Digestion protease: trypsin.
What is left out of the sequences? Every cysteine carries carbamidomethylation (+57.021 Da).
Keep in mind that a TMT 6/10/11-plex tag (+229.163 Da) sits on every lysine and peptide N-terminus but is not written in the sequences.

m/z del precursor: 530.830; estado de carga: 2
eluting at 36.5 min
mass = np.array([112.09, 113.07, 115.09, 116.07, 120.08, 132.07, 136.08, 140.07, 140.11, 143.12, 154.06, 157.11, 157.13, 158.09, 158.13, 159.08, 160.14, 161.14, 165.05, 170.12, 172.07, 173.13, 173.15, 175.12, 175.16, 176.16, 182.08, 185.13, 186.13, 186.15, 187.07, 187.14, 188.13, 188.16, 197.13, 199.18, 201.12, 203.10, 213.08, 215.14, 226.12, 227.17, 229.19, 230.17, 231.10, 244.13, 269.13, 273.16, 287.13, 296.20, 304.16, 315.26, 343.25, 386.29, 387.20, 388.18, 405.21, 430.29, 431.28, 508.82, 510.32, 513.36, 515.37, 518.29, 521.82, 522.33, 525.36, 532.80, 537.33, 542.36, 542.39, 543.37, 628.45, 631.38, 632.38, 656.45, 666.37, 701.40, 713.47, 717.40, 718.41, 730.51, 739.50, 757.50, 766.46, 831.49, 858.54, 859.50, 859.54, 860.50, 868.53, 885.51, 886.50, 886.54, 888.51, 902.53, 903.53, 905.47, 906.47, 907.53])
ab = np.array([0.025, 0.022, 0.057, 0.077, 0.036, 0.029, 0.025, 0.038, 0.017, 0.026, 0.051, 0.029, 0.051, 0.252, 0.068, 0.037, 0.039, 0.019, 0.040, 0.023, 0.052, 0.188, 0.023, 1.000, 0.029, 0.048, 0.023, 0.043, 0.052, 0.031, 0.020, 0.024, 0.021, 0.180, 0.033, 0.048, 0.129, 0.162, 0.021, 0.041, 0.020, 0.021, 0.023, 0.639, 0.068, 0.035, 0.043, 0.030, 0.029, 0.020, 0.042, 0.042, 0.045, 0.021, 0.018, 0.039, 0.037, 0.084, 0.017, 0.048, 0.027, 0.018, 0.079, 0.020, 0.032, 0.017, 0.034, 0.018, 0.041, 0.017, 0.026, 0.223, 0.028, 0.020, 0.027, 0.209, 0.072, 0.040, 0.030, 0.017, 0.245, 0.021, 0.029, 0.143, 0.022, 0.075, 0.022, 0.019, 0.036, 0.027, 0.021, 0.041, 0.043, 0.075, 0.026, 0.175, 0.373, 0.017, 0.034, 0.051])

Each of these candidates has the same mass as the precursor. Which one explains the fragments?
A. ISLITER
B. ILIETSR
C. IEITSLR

A, that is, ISLITER. Matched fragment ions of the b and y series: 12 for A, 4 for B and 4 for C.

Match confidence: firm
Peak annotations:
y1: 175.12
y2: 304.16
y3: 405.21
y4: 518.29
y5: 631.38
y6: 718.41
b1: 343.25
b2: 430.29
b3: 543.37
b4: 656.45
b5: 757.50
b6: 886.54
y1-H2O: 157.11
y1-NH3: 158.09
y2-NH3: 287.13
y3-H2O: 387.20
y3-NH3: 388.18
b3-H2O: 525.36
b5-H2O: 739.50
b6-H2O: 868.53
a1: 315.26
a3: 515.37
a4: 628.45
a6: 858.54
precursor-H2O^2+: 521.82
R-NH3 immonium: 112.09
cleaved tag: 230.17